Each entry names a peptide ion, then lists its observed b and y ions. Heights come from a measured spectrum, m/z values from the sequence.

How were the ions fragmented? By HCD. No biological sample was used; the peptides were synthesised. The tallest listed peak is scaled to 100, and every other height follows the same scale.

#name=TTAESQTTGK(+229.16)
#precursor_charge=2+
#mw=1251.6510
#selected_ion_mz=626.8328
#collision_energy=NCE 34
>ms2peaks
(203.103, 17%) b2 | (274.140, 12%) b3 |
(376.276, 15%) y1 | (403.182, 14%) b4 |
(433.297, 70%) y2 | (490.214, 3%) b5 |
(534.345, 75%) y3 | (618.273, 10%) b6 |
(635.393, 100%) y4 | (763.451, 25%) y5 |
(850.483, 59%) y6 | (979.526, 19%) y7 |
(1050.563, 13%) y8

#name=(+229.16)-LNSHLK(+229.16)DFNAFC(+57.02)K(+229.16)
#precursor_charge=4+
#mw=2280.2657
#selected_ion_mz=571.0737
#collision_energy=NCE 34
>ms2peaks
(268.657, 9%) y2 2+ | (341.198, 19%) b4 2+ |
(342.191, 8%) y3 2+ | (343.254, 1%) b1 |
(376.276, 29%) y1 | (384.582, 11%) b6 3+ |
(397.740, 5%) b5 2+ | (422.924, 49%) b7 3+ |
(457.297, 4%) b2 | (471.947, 16%) b8 3+ |
(509.961, 100%) b9 3+ | (533.640, 72%) b10 3+ |
(534.302, 21%) y9 3+ | (536.306, 83%) y2 |
(544.329, 12%) b3 | (576.369, 6%) b6 2+ |
(582.663, 8%) b11 3+ | (633.882, 10%) b7 2+ |
(681.388, 6%) b4 | (683.375, 27%) y3 |
(707.416, 5%) b8 2+ | (744.408, 8%) y8 2+ |
(754.412, 9%) y4 | (764.438, 14%) b9 2+ |
(799.956, 9%) b10 2+ | (800.950, 9%) y9 2+ |
(868.455, 4%) y5 | (873.491, 2%) b11 2+ |
(1015.523, 2%) y6

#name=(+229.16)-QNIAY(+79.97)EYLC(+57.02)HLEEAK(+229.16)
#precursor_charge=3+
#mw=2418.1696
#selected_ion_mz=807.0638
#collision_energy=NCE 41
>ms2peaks
(358.229, 41%) b1 | (376.276, 83%) y1 |
(447.313, 69%) y2 | (472.272, 59%) b2 |
(478.274, 13%) y6 2+ | (576.355, 55%) y3 |
(585.356, 59%) b3 | (656.393, 100%) b4 |
(705.398, 87%) y4 | (818.482, 73%) y5 |
(899.423, 35%) b5 | (955.541, 17%) y6 |
(1028.465, 61%) b6 | (1115.572, 9%) y7 |
(1191.528, 32%) b7 | (1304.613, 12%) b8

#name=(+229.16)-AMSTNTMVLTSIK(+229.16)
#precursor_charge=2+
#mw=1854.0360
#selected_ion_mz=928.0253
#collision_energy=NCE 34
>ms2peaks
(301.207, 58%) b1 | (376.276, 100%) y1 |
(432.248, 47%) b2 | (489.360, 28%) y2 |
(519.280, 28%) b3 | (576.392, 47%) y3 |
(620.328, 18%) b4 | (677.440, 52%) y4 |
(734.370, 24%) b5 | (790.524, 48%) y5 |
(835.418, 31%) b6 | (889.592, 26%) y6 |
(966.459, 42%) b7 | (1020.632, 17%) y7 |
(1065.527, 49%) b8 | (1121.680, 11%) y8 |
(1178.611, 26%) b9 | (1235.723, 11%) y9 |
(1279.659, 15%) b10 | (1336.771, 8%) y10 |
(1366.691, 6%) b11 | (1423.803, 12%) y11 |
(1479.775, 3%) b12 | (1554.843, 9%) y12

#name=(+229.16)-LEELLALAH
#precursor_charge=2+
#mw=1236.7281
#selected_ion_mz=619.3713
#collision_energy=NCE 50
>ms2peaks
(156.077, 100%) y1 | (227.114, 16%) y2 |
(343.254, 18%) b1 | (472.297, 28%) b2 |
(601.339, 88%) b3 | (714.424, 54%) b4 |
(827.508, 17%) b5 | (898.545, 4%) b6

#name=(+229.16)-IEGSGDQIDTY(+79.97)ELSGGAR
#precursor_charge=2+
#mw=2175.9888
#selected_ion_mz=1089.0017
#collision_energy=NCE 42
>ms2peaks
(175.119, 78%) y1 | (246.156, 9%) y2 |
(303.178, 22%) y3 | (343.254, 85%) b1 |
(360.199, 37%) y4 | (447.231, 32%) y5 |
(472.297, 84%) b2 | (529.318, 26%) b3 |
(560.315, 48%) y6 | (616.350, 26%) b4 |
(673.372, 14%) b5 | (689.358, 11%) y7 |
(788.399, 100%) b6 | (916.457, 61%) b7 |
(1029.541, 20%) b8 | (1033.435, 59%) y9 |
(1144.568, 39%) b9 | (1148.462, 10%) y10

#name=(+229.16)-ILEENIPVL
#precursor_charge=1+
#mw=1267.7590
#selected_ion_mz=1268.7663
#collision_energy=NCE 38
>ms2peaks
(231.170, 4%) y2 | (328.223, 4%) y3 |
(343.254, 55%) b1 | (456.338, 36%) b2 |
(585.381, 45%) b3 | (714.424, 66%) b4 |
(828.466, 100%) b5 | (941.551, 9%) b6

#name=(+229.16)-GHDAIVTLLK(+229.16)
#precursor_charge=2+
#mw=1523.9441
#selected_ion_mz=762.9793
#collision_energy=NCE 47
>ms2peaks
(287.192, 27%) b1 | (376.276, 21%) y1 |
(424.251, 16%) b2 | (489.360, 10%) y2 |
(539.278, 100%) b3 | (602.444, 5%) y3 |
(610.315, 54%) b4 | (703.492, 5%) y4 |
(723.399, 20%) b5 | (802.560, 2%) y5 |
(822.467, 9%) b6 | (923.515, 2%) b7

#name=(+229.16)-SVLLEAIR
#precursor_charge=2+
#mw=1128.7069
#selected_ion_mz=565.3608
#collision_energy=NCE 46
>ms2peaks
(175.119, 90%) y1 | (288.203, 8%) y2 |
(317.202, 39%) b1 | (359.240, 36%) y3 |
(416.271, 59%) b2 | (488.283, 6%) y4 |
(529.355, 100%) b3 | (601.367, 8%) y5 |
(642.439, 56%) b4 | (714.451, 9%) y6 |
(771.481, 52%) b5 | (813.519, 6%) y7 |
(842.518, 10%) b6

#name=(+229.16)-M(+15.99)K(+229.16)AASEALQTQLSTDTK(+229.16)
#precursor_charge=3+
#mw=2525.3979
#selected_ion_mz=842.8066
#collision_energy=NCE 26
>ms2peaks
(376.276, 14%) y1 | (477.323, 41%) y2 |
(511.290, 5%) y7 2+ | (546.810, 14%) b6 2+ |
(561.814, 5%) y8 2+ | (582.328, 23%) b7 2+ |
(592.350, 23%) y3 | (638.870, 41%) b8 2+ |
(693.398, 36%) y4 | (702.900, 73%) b9 2+ |
(753.424, 50%) b10 2+ | (780.430, 100%) y5 |
(782.425, 5%) y12 2+ | (817.453, 82%) b11 2+ |
(873.995, 77%) b12 2+ | (893.514, 50%) y6 |
(917.511, 18%) b13 2+ | (1021.573, 18%) y7 |
(1025.548, 14%) b15 2+ | (1122.620, 23%) y8 |
(1250.679, 9%) y9 | (1276.734, 5%) b8